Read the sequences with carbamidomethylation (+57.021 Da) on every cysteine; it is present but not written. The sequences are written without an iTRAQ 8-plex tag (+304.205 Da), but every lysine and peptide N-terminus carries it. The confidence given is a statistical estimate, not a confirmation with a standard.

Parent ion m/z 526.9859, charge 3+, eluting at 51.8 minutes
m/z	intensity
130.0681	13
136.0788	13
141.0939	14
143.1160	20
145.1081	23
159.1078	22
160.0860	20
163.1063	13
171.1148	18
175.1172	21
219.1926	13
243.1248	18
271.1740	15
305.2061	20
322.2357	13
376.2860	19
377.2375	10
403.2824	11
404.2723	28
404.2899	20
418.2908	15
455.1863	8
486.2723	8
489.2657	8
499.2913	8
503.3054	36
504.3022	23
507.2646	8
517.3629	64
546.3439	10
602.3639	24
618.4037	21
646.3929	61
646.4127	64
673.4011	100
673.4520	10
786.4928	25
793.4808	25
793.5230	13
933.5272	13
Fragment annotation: 175.1172: y1 +R, 602.3639: y5, 673.4011: y6 +A, 786.4928: y7 +I, 517.3629: b2 +VL, 646.4127: b3 +E, 793.4808: b4 +F, 271.1740: y2-NH3, 486.2723: y4-NH3, 376.2860: a1, 618.4037: a3, 171.1148: internal AV
First choice: VLEFIAVSQLR, confident, 99%
Mods: only the fixed ones | Error: -5.6 ppm | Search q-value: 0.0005 | Species: Mus musculus | Order taken from the database: V1-L2, V7-L10

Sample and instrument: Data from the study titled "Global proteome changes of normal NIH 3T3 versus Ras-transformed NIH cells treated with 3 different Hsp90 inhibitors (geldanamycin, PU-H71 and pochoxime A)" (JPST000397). Sample: Mus musculus. Experimental condition: material: cultured fibroblast cells; time: 24 h treatment; medium: DMEM with 10% fetal bovine serum; mixed in run: normal NIH-3T3 and Ras-transformed NIH-3T3 cells treated with vehicle (DMSO), geldanamycin, PU-H71 or pochoxime A. Digestion enzyme: trypsin. Spectra were acquired on TripleTOF 5600.